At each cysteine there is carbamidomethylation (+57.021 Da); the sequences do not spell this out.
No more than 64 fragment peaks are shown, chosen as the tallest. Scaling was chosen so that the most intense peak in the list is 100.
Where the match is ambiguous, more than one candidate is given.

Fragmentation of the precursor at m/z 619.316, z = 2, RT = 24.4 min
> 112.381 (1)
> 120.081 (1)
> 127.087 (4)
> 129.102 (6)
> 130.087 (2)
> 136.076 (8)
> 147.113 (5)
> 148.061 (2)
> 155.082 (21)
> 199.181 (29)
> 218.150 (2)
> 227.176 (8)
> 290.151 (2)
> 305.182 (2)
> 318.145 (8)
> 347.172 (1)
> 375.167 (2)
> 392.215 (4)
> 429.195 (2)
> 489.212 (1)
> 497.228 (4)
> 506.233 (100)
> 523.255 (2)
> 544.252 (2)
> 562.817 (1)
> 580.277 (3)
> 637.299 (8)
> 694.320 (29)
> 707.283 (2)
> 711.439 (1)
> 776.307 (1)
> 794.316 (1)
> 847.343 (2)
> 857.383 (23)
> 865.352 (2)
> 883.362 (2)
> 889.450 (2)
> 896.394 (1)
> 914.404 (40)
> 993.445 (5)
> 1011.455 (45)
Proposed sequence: IIPGYGGGMSSAK [99%]
Mods: none
Monoisotopic mass: 1236.6173 Da
Bonds covered: 11 of 12
Precursor neutral mass: 1236.617 Da
Stretches of unproven order: none
Fragment matches: int(PG-CO) = 127.087; y1-H2O = 129.102; y1-NH3 = 130.087; immonium Y = 136.076; y1 = 147.113; int(PG) = 155.082; a2 = 199.181; y2 = 218.150; b2 = 227.176; y3 = 305.182; int(PGY) = 318.145; int(PGYG) = 375.167; y4 = 392.215; y9++ = 429.195; int(PGYGGG) = 489.212; y11-H2O++ = 497.228; y11++ = 506.233; y5 = 523.255; y6 = 580.277; y7 = 637.299; y8 = 694.320; y9 = 857.383; y10-H2O = 896.394; y10 = 914.404; y11-H2O = 993.445; y11 = 1011.455

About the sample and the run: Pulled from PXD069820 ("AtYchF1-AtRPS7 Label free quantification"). Source organism: Arabidopsis thaliana. Sample details: material: whole seedlings; time: 11 days old. Enzyme used for proteolysis: trypsin. Acquisition: HCD on Orbitrap Fusion Lumos.